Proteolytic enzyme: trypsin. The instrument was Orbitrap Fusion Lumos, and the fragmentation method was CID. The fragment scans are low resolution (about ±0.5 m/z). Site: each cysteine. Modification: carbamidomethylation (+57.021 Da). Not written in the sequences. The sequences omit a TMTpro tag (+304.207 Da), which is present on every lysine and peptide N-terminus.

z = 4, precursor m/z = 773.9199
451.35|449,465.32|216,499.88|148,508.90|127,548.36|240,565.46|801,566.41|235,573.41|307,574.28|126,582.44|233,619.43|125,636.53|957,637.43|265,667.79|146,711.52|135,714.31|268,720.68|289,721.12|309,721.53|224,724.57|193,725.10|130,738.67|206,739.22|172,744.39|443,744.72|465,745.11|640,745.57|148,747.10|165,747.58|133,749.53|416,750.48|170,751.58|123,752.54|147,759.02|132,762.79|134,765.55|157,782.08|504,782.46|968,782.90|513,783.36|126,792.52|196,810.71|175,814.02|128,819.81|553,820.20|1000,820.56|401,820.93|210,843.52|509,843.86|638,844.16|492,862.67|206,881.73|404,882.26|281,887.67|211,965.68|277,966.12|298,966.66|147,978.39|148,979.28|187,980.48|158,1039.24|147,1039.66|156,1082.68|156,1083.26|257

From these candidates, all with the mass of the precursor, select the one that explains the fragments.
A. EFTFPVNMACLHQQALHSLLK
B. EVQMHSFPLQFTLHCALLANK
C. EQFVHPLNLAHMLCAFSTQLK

B fits best.

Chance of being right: 99%
Annotated peaks: b18+++ 820.20, b17+++ 782.46, y3+ 636.53, y2+ 565.46, b19+++ 843.86, b16+++ 744.72, y1+ 451.35, y4+ 749.53, b20+++ 881.73, b15+++ 721.12, y14++ 965.68, y3+ isotope 637.43, y2-NH3+ 548.36, y2+ isotope 566.41, b7++ 582.44, b5++ 465.32, y5+ 862.67, b4+ 792.52, y4+ isotope 750.48, y16++ 1082.68, y15++ 1039.24, b6++ 508.90, y3-NH3+ 619.43